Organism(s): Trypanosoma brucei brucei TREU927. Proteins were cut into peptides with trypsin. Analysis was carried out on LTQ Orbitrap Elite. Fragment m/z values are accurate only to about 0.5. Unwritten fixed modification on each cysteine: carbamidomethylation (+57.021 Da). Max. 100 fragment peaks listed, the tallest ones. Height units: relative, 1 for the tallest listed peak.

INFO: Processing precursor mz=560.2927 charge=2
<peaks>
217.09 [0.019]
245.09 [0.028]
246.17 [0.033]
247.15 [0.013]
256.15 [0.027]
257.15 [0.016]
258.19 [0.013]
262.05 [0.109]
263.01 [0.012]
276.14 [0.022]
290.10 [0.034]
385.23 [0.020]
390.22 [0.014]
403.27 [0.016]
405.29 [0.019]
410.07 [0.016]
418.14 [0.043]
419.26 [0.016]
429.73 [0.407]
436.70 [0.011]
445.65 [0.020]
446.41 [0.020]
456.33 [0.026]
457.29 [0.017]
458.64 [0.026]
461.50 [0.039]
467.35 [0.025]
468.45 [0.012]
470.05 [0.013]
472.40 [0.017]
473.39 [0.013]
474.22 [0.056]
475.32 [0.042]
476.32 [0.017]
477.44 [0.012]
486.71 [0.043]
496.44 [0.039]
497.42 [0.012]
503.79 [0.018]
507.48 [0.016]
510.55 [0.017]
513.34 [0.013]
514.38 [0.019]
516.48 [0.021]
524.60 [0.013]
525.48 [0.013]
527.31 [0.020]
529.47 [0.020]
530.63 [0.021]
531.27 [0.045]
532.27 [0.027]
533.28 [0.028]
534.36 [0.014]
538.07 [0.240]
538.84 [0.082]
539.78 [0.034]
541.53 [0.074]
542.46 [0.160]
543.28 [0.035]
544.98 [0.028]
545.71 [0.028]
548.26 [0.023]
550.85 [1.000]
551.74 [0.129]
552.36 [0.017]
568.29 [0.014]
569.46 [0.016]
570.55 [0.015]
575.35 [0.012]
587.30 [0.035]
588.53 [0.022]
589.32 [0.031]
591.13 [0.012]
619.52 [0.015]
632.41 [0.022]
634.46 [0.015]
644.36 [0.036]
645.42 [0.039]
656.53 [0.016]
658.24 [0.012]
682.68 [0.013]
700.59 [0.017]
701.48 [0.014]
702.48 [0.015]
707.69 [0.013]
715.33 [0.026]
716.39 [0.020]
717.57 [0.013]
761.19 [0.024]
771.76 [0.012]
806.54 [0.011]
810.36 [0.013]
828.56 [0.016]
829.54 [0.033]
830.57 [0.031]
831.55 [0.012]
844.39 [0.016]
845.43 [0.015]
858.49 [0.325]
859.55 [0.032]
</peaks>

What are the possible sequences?
FNPESVGLTR
Confidence: 98%

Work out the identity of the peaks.
| m/z | ion |
|---|---|
| 276.14 | y2 |
| 632.41 | y6 |
| 858.49 | y8 |
| 429.73 | y8^2+ |
| 262.05 | b2 |
| 245.09 | b2-NH3 |
| 550.85 | precursor-H2O^2+ |
| 859.55 | y8 13C |

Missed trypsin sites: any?
It has none.

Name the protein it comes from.
Uncharacterized protein (Tb11.01.2340, Q383M2), residues 58 to 67.

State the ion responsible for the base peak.
The peak at m/z 550.85 is assigned to precursor-H2O^2+, which represents the whole peptide after loss of water.